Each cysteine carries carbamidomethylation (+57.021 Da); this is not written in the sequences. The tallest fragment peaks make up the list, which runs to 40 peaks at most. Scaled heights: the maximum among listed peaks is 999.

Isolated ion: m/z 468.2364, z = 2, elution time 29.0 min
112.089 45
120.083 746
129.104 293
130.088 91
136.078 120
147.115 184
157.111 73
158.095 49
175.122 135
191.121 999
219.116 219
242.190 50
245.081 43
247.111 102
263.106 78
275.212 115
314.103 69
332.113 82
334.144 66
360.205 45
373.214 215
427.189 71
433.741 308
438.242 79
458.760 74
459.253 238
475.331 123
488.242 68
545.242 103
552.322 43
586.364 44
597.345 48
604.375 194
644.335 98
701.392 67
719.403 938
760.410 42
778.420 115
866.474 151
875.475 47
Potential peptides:
1. QYGVDPEK (prob. 90%)
Mods: none | Elemental formula: C41H62N10O15 | Calculated monoisotopic mass: 934.4396 Da | Error: +19.9 ppm | Share of listed intensity explained: 13% | Cleavages seen: 4 of 7 | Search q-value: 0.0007 | Precursor neutral mass: 934.458 Da | Stretches of unproven order: Q1-Y2, G3-V4, P6-E7
Ion assignments: 130.088 y1-NH3, 136.078 imm Y, 147.115 y1, 373.214 y3, 488.242 y4, 545.242 b5-H2O, 644.335 y6

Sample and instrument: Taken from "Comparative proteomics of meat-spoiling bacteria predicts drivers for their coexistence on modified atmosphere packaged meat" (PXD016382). Conditions of this sample: material: bacterial cells; medium: meat simulation medium; time: exponential growth phase. Cleavage enzyme: trypsin. Recorded with HCD fragmentation (instrument: Q Exactive HF-X).